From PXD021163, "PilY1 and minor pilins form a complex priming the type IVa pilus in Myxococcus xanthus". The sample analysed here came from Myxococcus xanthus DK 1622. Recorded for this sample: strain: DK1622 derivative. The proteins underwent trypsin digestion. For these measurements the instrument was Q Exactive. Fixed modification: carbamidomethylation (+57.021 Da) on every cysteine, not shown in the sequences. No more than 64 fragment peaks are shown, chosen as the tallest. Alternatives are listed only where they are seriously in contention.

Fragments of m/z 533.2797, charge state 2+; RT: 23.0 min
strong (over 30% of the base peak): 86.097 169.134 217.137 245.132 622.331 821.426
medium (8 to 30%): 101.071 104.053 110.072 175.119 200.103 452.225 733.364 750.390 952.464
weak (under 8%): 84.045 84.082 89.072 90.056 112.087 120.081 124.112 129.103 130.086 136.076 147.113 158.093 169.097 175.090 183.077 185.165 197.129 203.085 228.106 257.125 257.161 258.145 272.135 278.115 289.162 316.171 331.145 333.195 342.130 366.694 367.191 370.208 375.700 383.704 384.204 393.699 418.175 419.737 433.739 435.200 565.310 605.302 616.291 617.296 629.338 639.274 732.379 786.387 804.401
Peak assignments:
175.119: y(1)+
289.162: y(2)+
452.225: y(3)+
565.310: y(4)+
622.331: y(5)+
750.390: y(6)+
375.700: y(6)++
821.426: y(7)+
952.464: y(8)+
245.132: b(2)+
316.171: b(3)+
158.093: y(1)-NH3+
272.135: y(2)-NH3+
435.200: y(3)-NH3+
605.302: y(5)-NH3+
733.364: y(6)-NH3+
804.401: y(7)-NH3+
217.137: a(2)+
175.090: internal-MA-CO
200.103: internal-AQ
203.085: internal-MA
257.125: internal-AQG
278.115: internal-YN
331.145: internal-MAQ
370.208: internal-AQGL
84.045: imm(Q-NH3)
86.097: imm(L/I)
101.071: imm(Q)
104.053: imm(M)
112.087: imm(R-NH3)
136.076: imm(Y)
Suggested sequence: LMAQGLYNR (0.99)
Mods: none; Formula: C46H76N14O13S; Theoretical neutral mass: 1064.5437 Da; Cleavages seen: 8 of 8; Protein match: Outer membrane efflux protein (MXAN_4176, Q1D4S2); Protein's organism: Myxococcus xanthus; Precursor neutral mass: 1064.545 Da; Order taken from the database: none